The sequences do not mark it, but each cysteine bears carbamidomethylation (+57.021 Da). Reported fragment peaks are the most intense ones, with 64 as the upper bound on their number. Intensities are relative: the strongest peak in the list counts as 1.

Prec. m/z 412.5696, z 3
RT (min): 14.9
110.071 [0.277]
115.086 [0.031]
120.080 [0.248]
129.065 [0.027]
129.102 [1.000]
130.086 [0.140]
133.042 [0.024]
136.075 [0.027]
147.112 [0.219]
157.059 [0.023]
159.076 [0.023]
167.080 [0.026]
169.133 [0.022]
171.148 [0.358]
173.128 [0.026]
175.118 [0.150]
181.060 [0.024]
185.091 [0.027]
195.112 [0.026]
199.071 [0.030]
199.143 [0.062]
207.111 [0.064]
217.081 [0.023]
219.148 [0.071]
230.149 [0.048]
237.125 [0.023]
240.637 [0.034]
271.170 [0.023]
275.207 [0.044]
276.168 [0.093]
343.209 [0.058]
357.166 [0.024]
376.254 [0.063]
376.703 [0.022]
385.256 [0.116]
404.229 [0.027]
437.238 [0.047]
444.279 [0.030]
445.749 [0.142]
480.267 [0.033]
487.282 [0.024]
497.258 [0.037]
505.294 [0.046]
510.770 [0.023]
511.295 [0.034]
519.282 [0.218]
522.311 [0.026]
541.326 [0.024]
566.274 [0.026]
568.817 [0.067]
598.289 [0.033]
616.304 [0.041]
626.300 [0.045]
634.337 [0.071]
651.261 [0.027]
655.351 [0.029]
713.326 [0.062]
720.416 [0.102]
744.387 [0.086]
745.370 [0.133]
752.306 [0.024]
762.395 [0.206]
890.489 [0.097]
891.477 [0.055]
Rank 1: VVFKQEETKK
Match confidence: 99%
Formula: C56H94N14O17
Calculated mass: 1234.6921 Da
Precursor mass error: -4.2 ppm
Intensity explained: 65%
Bonds covered: 9 of 9
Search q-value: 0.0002
Observed mass: 1234.687 Da
Peak annotations: {"y1-H2O+": 129.102, "a2+": 171.148, "Imm-F": 120.080, "y1+": 147.112, "y8++": 519.282, "y6+": 762.395, "y7++": 445.749, "y1-NH3+": 130.086, "y6-NH3+": 745.370, "y7+": 890.489, "internal FK": 276.168, "y6-H2O+": 744.387, "y5+": 634.337, "y9++": 568.817, "y3+": 376.254, "b2+": 199.143, "internal TK": 230.149, "y7-NH3++": 437.238, "y4+": 505.294, "y2+": 275.207, "internal FKQ": 404.229, "y4-H2O+": 487.282, "y8-NH3++": 510.770}

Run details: The digestion used trypsin. Acquired on Orbitrap Exploris 480 with HCD.